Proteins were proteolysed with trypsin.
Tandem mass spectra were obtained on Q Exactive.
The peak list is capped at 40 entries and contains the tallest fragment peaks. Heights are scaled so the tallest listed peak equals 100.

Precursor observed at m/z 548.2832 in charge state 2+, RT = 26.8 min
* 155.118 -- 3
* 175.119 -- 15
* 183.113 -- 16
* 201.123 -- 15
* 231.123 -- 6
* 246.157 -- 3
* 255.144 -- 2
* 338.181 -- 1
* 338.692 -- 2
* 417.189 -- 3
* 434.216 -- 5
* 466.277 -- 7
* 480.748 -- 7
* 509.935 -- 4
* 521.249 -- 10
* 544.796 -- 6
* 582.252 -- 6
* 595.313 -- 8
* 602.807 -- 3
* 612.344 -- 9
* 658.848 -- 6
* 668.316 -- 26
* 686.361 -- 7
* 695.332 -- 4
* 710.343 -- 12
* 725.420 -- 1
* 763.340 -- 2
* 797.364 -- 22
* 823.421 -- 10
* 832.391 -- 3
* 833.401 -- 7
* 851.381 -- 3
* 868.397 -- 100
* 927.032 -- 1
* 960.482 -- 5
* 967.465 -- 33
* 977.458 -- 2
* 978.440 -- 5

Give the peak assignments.
175.119	y1
434.216	y3
521.249	y4
668.316	y5
797.364	y6
868.397	y7
967.465	y8
417.189	y3-NH3

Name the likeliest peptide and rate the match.
1. KVAEFSC(+57.02)VR (99%)

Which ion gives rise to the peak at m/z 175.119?
Identity of m/z 175.119: y1 - the last residue (R), charge 1+.

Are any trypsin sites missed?
Number missed: 1, directly after K1.

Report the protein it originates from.
Serotransferrin-1 (tf1, P80426), residues 44 to 52; the same sequence is also encoded elsewhere (other genes: 5).